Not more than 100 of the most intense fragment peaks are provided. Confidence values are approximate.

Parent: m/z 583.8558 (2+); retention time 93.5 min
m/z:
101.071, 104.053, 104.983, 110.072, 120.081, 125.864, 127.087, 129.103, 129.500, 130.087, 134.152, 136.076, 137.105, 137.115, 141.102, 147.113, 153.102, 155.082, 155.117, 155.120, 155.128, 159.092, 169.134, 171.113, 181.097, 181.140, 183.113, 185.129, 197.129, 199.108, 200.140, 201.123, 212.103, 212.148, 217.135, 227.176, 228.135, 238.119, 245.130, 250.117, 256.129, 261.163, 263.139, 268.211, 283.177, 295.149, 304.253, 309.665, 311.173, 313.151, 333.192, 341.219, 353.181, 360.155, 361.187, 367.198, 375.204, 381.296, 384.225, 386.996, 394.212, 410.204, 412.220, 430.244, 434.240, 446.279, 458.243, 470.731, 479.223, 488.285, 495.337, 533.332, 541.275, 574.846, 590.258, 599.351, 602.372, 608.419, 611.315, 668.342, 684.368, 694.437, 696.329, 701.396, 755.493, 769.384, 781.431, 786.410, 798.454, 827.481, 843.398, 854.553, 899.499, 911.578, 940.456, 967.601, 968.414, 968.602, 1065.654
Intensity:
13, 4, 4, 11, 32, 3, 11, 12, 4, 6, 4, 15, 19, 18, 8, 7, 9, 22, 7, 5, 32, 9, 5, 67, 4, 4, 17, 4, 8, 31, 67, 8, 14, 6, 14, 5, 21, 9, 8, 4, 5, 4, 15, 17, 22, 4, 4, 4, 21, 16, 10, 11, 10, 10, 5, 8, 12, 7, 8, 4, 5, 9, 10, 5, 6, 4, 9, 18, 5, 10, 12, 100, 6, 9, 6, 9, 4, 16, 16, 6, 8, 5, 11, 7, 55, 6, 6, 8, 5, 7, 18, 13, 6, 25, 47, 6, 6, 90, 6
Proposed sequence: TPGGVFLNLLK[+8.0142]
Est. probability: 99%
Competing matches: nothing close
Mods: a heavy SILAC label on K11; Monoisotopic mass: 1165.6950 Da; Bond coverage: 10 of 10; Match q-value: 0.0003; Organism: Homo sapiens; Order taken from the database: none
Peaks accounted for: F immonium 120.081, internal PG-CO 127.087, y1-H2O 137.115, internal PG 155.082, y1 155.128, a2 171.113, b2-H2O 181.097, b2 199.108, internal PGG 212.103, internal LL 227.176, a3 228.135, b3-H2O 238.119, b3 256.129, y2 268.211, internal PGGV 311.173, b4 313.151, internal LNL 341.219, internal GGVF 361.187, internal FLN 375.204, y3 381.296, a5 384.225, b5-H2O 394.212, b5 412.220, internal PGGVF 458.243, internal FLNL 488.285, y4 495.337, y10++ 533.332, b6-H2O 541.275, prec-H2O++ 574.846, y5 608.419, y6 755.493, b8-NH3 769.384, b8 786.410, y7 854.553, b9 899.499, y8 911.578, y9 968.602, y10 1065.654

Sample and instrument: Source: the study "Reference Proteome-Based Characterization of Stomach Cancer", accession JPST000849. The sample comes from Homo sapiens. Digest: trypsin. MS2 spectra: HCD, acquired on Q Exactive.